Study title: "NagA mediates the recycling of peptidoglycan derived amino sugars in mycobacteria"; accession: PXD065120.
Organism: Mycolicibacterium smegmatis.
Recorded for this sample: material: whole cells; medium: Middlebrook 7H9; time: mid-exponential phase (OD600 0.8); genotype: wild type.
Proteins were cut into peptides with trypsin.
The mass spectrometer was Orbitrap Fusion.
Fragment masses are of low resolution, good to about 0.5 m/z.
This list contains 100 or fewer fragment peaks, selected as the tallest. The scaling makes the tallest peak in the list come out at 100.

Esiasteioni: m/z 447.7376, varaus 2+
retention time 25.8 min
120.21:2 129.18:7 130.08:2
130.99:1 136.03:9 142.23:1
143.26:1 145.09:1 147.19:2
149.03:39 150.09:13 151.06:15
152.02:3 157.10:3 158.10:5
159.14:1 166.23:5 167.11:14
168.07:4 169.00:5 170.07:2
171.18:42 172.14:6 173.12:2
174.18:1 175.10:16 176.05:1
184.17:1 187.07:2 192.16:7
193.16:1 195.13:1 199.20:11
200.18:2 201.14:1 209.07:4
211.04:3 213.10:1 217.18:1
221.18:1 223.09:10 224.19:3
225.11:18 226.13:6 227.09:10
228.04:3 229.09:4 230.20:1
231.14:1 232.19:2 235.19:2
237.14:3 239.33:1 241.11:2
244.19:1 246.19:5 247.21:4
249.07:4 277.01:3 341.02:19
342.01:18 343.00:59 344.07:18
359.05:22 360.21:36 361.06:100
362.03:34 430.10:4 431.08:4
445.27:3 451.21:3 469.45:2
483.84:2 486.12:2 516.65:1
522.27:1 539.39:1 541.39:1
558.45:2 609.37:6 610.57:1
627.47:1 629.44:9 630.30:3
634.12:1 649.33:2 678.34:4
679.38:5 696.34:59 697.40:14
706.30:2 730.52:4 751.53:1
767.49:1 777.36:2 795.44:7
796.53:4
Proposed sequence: VVSGTFER
Confidence: 0.99
Modifications: none | Protein's organism: Mycolicibacterium smegmatis | Precursor neutral mass: 893.461 Da | Order not shown by the fragments: G4-T5, F6-E7
Fragment ions:
120.21	immonium F
157.10	y(1)-H2O
158.10	y(1)-NH3
171.18	a(2)
175.10	y(1)
199.20	b(2)
451.21	y(3)
609.37	y(5)
678.34	y(6)-H2O
679.38	y(6)-NH3
696.34	y(6)
697.40	y(6) iso1
795.44	y(7)
796.53	y(7) iso1